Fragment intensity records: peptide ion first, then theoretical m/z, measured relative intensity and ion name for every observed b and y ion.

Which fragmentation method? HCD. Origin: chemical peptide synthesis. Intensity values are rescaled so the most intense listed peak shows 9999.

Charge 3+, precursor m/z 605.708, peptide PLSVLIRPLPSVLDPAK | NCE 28
802.990, 9999 "y(15)^2+"
315.203, 3396 "y(3)"
211.144, 2378 "b(2)"
859.532, 2307 "y(16)^2+"
709.940, 1617 "y(13)^2+"
759.474, 1141 "y(14)^2+"
750.961, 1115 "b(14)^2+"
653.398, 1089 "y(12)^2+"
298.176, 705 "b(3)"
147.113, 379 "y(1)"
596.856, 373 "y(11)^2+"
495.329, 334 "b(9)^2+"
989.651, 330 "b(9)"
510.329, 324 "b(5)"
397.245, 312 "b(4)"
390.261, 279 "b(7)^2+"
779.514, 268 "b(7)"
826.467, 266 "y(8)"
413.737, 245 "y(8)^2+"
1036.604, 177 "y(10)"
729.414, 167 "y(7)"
430.230, 124 "y(4)"
623.413, 120 "b(6)"
636.906, 101 "b(12)^2+"
218.150, 95 "y(2)"
587.371, 90 "b(11)^2+"

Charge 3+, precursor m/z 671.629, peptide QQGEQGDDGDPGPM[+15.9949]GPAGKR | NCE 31
492.258, 9999 "y(10)^2+"
878.881, 2370 "y(18)^2+"
983.509, 2184 "y(10)"
721.820, 1637 "y(15)^2+"
415.221, 1487 "y(8)^2+"
785.849, 1108 "y(16)^2+"
1030.371, 1068 "b(10)"
585.347, 1063 "y(6)"
257.124, 1001 "b(2)"
443.732, 724 "y(9)^2+"
175.119, 707 "y(1)"
829.435, 619 "y(8)"
635.796, 602 "y(13)^2+"
850.371, 511 "y(17)^2+"
693.309, 507 "y(14)^2+"
886.456, 420 "y(9)"
528.325, 393 "y(5)"

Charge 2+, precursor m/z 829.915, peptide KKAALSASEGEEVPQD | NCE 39
359.156, 9999 "y(3)"
262.103, 3432 "y(2)"
1201.606, 1022 "b(12)"
512.355, 1000 "b(5)"
1072.563, 601 "b(11)"
670.425, 601 "b(7)"
257.197, 582 "b(2)"
599.388, 467 "b(6)"
886.499, 463 "b(9)"
1300.674, 446 "b(13)"
399.271, 354 "b(4)"
943.521, 315 "b(10)"
328.234, 273 "b(3)"
757.457, 253 "b(8)"
134.045, 252 "y(1)"
601.307, 235 "b(12)^2+"
458.225, 171 "y(4)"

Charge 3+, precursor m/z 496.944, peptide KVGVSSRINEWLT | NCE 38
120.066, 9999 "y(1)"
535.801, 5740 "b(10)^2+"
1070.595, 2820 "b(10)"
471.280, 1578 "b(9)^2+"
228.171, 1172 "b(2)"
233.150, 1152 "y(2)"
628.841, 1109 "b(11)^2+"
941.553, 562 "b(9)"
357.716, 423 "b(7)^2+"
285.192, 344 "b(3)"
1256.675, 333 "b(11)"
384.261, 321 "b(4)"
414.259, 268 "b(8)^2+"
685.383, 234 "b(12)^2+"

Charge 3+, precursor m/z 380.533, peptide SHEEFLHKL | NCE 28
397.256, 9999 "y(3)"
225.098, 9413 "b(2)"
483.183, 8900 "b(4)"
132.102, 7489 "y(1)"
630.252, 4760 "b(5)"
260.197, 4301 "y(2)"
354.141, 4087 "b(3)"
510.340, 2132 "y(4)"
329.208, 1261 "y(5)^2+"
458.250, 1179 "y(7)^2+"
526.780, 1065 "y(8)^2+"